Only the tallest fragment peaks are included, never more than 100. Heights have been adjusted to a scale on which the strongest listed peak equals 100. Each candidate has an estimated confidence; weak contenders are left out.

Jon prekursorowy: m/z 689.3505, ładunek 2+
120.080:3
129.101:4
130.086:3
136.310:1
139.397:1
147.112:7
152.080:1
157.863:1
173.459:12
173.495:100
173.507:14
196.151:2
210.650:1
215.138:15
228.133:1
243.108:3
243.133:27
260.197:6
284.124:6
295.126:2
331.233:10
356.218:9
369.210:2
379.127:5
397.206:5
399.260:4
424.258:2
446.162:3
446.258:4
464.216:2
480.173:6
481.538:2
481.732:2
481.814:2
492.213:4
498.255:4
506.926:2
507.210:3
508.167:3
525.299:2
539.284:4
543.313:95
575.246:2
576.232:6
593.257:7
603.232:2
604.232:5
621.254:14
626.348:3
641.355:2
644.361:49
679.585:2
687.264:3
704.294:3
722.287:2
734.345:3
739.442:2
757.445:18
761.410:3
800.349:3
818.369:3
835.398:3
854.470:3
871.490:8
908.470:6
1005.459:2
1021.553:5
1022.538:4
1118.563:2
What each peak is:
147.112,y1 +K
260.197,y2 +L
331.233,y3 +A
446.258,y4 +D
543.313,y5 +P
644.361,y6 +T
757.445,y7 +L
871.490,y8 +N
243.133,b2 +LE
356.218,b3 +I
507.210,b4 +C[Trioxidation]
621.254,b5 +N
734.345,b6 +L
129.101,y1-18
130.086,y1-17
525.299,y5-18
626.348,y6-18
739.442,y7-18
854.470,y8-17
1005.459,y9-17
604.232,b5-17
215.138,a2
593.257,a5
228.133,int(NL)
284.124,int(PDA)
379.127,int(IC[Trioxidation]N)
397.206,int(PDAL)
480.173,int(C[Trioxidation]NLT)
492.213,int(IC[Trioxidation]NL)
508.167,int(EIC[Trioxidation]N)
Possible identities: {"LEIC[Trioxidation]NLTPDALK": "90%"}
Formula: C58H100N14O22S; Explained intensity: 60%; Backbone bonds with an ion: 10 of 11; Neutral mass: 1376.686 Da; Stretches of unproven order: L1-E2

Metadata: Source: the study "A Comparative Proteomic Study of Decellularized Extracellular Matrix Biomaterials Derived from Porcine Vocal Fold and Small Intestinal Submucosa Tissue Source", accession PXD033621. The specimen is from Sus scrofa. The study compares the proteomes of decellularized extracellular matrix (dECM) biomaterials from two porcine tissue sources. Native vocal fold tissue, vocal fold dECM, and a commercial small intestinal submucosa dECM were each analysed in six runs. Sample conditions: material: small intestinal submucosa; treatment: decellularized (commercial). The enzyme used for digestion was trypsin. Which instrument? Orbitrap Fusion.